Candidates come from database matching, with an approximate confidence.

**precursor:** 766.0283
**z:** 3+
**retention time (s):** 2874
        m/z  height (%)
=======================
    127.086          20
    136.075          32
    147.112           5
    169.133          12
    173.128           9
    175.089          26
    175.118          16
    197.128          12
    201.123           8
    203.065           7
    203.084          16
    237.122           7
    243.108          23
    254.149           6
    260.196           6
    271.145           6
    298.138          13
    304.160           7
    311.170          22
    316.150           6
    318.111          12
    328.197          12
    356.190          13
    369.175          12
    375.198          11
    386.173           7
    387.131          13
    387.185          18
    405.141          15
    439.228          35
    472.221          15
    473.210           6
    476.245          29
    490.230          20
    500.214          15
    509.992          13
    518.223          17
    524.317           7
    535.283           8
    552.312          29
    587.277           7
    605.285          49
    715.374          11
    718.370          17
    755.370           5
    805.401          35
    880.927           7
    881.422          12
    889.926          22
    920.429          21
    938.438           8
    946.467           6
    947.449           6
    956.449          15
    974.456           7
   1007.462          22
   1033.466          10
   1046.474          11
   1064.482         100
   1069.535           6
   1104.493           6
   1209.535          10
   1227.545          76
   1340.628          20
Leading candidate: AMDSLPVNQLYGSDSLETAER (firm)
PTMs: none
Chemical formula: C96H154N26O37S
Monoisotopic mass: 2295.0689 Da
Mass error: -2.5 ppm
Bond coverage: 16 of 20
From protein: Thioredoxin domain-containing protein 3 (NME8, Q8N427)
Location: 422-442
Protein's organism: Homo sapiens
Residues whose order the peaks leave open: A1-M2, P6-Q9
Peak identities: imm. Y (136.075), internal PV-CO (169.133), internal SL-CO (173.128), a2 (175.089), y1 (175.118), internal PV (197.128), internal SL (201.123), internal DS (203.065), b2 (203.084), internal NQ (243.108), internal DSL-H2O (298.138), y2 (304.160), internal PVN (311.170), internal DSL (316.150), b3 (318.111), internal NQL (356.190), y3 (375.198), b4-H2O (387.131), b4 (405.141), internal PVNQ (439.228), y4 (476.245), a5 (490.230), b5-H2O (500.214), b5 (518.223), internal PVNQL (552.312), y5-H2O (587.277), y5 (605.285), internal PVNQLY (715.374), y6 (718.370), y7 (805.401), y16-H2O^2 (880.927), y16-NH3^2 (881.422), y16^2 (889.926), y8 (920.429), b9-H2O (938.438), y17^2 (946.467), b9 (956.449), y9 (1007.462), y10-H2O (1046.474), y10 (1064.482), b10 (1069.535), y11-H2O (1209.535), y11 (1227.545), y12 (1340.628)

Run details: The sample analysed here came from Homo sapiens. The data were collected using HCD fragmentation.